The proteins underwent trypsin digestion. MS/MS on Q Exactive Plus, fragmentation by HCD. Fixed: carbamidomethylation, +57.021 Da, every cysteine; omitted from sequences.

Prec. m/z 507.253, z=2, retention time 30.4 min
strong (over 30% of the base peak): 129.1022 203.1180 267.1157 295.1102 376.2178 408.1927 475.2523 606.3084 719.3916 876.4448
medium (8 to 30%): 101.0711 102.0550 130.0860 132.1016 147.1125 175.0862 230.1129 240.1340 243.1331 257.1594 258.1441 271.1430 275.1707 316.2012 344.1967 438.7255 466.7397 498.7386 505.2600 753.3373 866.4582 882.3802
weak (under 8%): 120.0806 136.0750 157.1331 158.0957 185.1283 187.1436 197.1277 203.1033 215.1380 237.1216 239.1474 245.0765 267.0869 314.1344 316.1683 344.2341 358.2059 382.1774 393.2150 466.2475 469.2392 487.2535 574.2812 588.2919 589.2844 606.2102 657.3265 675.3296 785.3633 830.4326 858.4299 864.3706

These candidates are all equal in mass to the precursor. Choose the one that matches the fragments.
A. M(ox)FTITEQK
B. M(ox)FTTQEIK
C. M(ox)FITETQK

C
The number of matched b and y ions is 6 for A, 4 for B and 9 for C.

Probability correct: 0.99
Peaks accounted for:
ion	m/z
immonium Q	101.0711
immonium E	102.0550
immonium F	120.0806
y1-H2O	129.1022
y1-NH3	130.0860
y1	147.1125
internal IT-CO	187.1436
internal IT-H2O	197.1277
internal IT	215.1380
internal TQ	230.1129
y2-H2O	257.1594
y2-NH3	258.1441
a2	267.1157
y2	275.1707
b2	295.1102
b3-CH4SO	344.1967
y3-H2O	358.2059
y3	376.2178
b3	408.1927
precursor-CH4SO(2+)	475.2523
y4-H2O	487.2535
precursor-NH3(2+)	498.7386
y4	505.2600
b5-CH4SO	574.2812
y5-H2O	588.2919
y5-NH3	589.2844
y5	606.3084
b6-CH4SO	675.3296
y6	719.3916
y7	866.4582